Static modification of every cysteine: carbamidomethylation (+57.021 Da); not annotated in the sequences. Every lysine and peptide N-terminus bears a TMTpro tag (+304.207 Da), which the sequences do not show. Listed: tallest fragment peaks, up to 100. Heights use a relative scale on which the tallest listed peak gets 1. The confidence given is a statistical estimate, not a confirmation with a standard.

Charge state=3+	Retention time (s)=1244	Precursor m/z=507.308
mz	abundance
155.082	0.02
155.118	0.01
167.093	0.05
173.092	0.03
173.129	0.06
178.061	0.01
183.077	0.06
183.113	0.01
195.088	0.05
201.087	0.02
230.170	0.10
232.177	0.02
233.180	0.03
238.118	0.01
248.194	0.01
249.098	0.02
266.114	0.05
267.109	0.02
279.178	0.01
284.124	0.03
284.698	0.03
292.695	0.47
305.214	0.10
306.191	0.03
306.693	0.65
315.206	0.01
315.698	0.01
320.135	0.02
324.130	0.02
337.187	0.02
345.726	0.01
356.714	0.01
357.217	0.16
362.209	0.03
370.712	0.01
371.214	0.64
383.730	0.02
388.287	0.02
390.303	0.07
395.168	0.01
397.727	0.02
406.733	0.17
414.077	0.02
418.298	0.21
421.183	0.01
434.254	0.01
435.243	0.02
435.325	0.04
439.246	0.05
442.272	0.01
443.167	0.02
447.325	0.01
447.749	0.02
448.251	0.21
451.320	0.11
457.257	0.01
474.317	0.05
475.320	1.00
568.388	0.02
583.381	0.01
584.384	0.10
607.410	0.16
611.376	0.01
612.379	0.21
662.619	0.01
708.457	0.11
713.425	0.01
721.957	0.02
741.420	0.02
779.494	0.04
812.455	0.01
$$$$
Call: LGHEATVGK (confident)
Calculated monoisotopic mass: 1518.9015 Da
Explained intensity: 73%
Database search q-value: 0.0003
Source protein: ATP-citrate synthase (Acly, P16638)
Location: 89-97
Protein's organism: Rattus norvegicus
Measured neutral mass: 1518.902 Da
Peak annotations: 475.320 [b2]; 306.693 [b3^2+]; 371.214 [b4^2+]; 418.298 [b1]; 612.379 [b3]; 448.251 [b6-H2O^2+]; 406.733 [b5^2+]; 607.410 [y3]; 451.320 [y1]; 708.457 [y4]; 584.384 [a3]; 305.214 [cleaved tag]; 390.303 [a1]; 183.077 [int EA-H2O]; 167.093 [int GH-CO]; 195.088 [int GH]; 779.494 [y5]; 173.092 [int AT]; 362.209 [b4-H2O^2+]; 249.098 [int HE-H2O]; 397.727 [b5-H2O^2+]; 741.420 [b4]; 267.109 [int HE]; 324.130 [int GHE]; 201.087 [int EA]; 155.082 [int AT-H2O]; 457.257 [b6^2+]; 812.455 [b5]; 395.168 [int GHEA]; 713.425 [a4]; 447.325 [a2]; 345.726 [y4-H2O^2+]

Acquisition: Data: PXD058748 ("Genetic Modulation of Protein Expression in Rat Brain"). The sample material stems from Rattus norvegicus. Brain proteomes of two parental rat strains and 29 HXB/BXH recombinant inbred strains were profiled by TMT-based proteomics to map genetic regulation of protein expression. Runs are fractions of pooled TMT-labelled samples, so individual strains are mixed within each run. Sample details: material: whole brain. Protease: trypsin. Instrument and fragmentation method: Orbitrap Fusion, HCD.